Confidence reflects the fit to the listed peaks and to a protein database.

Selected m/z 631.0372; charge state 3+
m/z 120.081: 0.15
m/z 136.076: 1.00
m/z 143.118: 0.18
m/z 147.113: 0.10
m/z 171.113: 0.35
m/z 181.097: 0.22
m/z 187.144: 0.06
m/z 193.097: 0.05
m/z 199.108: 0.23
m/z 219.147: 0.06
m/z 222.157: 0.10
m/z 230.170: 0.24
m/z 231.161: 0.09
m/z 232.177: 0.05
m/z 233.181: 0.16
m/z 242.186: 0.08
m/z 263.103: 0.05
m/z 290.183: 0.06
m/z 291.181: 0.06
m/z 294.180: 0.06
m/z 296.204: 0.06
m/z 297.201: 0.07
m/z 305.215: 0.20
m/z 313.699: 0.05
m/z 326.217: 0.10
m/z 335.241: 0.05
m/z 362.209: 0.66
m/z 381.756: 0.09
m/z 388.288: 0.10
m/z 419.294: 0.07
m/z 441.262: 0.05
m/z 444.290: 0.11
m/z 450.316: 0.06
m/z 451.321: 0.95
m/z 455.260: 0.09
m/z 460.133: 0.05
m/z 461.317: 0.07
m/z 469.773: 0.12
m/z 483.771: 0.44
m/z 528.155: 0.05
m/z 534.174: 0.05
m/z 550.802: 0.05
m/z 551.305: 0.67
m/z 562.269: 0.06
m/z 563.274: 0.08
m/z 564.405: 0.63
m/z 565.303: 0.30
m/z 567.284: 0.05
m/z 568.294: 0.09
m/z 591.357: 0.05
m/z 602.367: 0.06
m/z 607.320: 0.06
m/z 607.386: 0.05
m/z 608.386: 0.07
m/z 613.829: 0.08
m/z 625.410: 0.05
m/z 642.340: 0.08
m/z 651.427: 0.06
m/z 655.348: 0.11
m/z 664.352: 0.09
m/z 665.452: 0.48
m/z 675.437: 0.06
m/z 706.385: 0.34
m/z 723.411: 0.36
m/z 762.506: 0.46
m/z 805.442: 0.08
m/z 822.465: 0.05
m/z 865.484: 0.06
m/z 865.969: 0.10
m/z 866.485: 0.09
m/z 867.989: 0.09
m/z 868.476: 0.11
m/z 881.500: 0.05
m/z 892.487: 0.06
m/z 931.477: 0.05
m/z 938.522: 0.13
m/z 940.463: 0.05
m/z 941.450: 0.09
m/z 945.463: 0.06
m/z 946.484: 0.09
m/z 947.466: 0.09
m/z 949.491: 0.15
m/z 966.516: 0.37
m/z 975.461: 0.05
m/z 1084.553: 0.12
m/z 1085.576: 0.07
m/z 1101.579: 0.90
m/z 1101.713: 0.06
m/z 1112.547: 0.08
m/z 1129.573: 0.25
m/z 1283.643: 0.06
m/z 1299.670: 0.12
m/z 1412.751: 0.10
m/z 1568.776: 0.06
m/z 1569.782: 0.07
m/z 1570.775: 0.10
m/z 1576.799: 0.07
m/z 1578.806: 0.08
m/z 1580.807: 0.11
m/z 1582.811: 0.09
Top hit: [TMTpro]-RFDVSGYPTLK[TMTpro] [50%]; alternatively [TMTpro]-RFDVSGYPTIK[TMTpro] [50%]
I/L variants: identical fragment masses.
Measured neutral mass: 1890.090 Da
Explained peaks for the leading candidate:
imm(F) 120.081
imm(Y) 136.076
int. PT-CO 171.113
int. PT-H2O 181.097
int. PT 199.108
b1^2+ 231.161
int. FD 263.103
whole tag 305.215
b3^2+ 362.209
y4^2+ 381.756
y1 451.321
b5^2+ 455.260
b1 461.317
b6^2+ 483.771
y2 564.405
b7^2+ 565.303
b2-NH3 591.357
b2 608.386
b8^2+ 613.829
b9-H2O^2+ 655.348
b9^2+ 664.352
y3 665.452
b3-NH3 706.385
b3 723.411
y4 762.506
b5-NH3 892.487

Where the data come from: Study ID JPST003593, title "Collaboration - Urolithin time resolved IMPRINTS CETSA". The biological material was derived from Homo sapiens. Recorded for this sample: strain: HEK293; material: cells; fraction: 18. The proteins had been digested by trypsin. Measured on Q Exactive (HCD).